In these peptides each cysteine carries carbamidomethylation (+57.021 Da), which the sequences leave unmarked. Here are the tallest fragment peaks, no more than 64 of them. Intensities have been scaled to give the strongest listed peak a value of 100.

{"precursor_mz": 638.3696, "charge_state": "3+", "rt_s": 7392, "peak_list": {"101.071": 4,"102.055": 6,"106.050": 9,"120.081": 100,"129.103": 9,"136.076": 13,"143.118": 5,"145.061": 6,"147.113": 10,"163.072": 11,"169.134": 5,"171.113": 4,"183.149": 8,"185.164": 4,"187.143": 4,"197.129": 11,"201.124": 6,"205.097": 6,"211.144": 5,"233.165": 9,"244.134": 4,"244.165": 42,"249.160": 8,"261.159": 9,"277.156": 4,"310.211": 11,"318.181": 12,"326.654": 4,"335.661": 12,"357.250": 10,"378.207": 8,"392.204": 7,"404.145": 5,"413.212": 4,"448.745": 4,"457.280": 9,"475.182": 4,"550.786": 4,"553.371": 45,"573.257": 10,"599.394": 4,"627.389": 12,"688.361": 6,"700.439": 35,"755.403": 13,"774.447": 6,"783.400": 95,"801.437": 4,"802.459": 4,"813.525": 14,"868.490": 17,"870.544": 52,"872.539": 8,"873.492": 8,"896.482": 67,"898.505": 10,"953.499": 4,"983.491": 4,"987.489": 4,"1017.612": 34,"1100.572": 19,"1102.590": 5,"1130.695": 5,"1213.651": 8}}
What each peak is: y1 +K (147.11); y2 +P (244.17); y3 +L (357.25); y5 +PV (553.37); y6 +F (700.44); y7 +L (813.53); y8 +G (870.54); y9 +F (1017.61); y10 +I (1130.70); b5 (573.26); b6++ +P (335.66); b7 +L (783.40); b7++ (392.20); b8 +I (896.48); b8++ (448.75); b10 +FG (1100.57); b10++ (550.79); b11 +L (1213.65); y1-H2O (129.10); b6-H2O++ (326.65); a7 (755.40); a8 (868.49); int(GL-CO) (143.12); int(PV-CO) (169.13); int(GL) (171.11); int(PL-CO) (183.15); int(PV) (197.13); int(FG) (205.10); int(PL) (211.14); int(IF-CO) (233.17); int(IF) (261.16); int(PVL) (310.21); int(IFG) (318.18); int(LFPV) (457.28); Imm-E (102.06); Imm-F (120.08)
Match: ADRETPLIFGLFPVLPK (0.99)
Mods: none
Elemental formula: C92H145N21O23
Calculated monoisotopic mass: 1912.0822 Da
Precursor mass error: +2.5 ppm
Bond coverage: 11 of 16
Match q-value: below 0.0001
Observed mass: 1912.087 Da

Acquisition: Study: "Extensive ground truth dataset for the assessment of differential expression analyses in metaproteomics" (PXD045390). Proteolysis: trypsin. Precursors were fragmented using HCD; instrument: Orbitrap Exploris 480.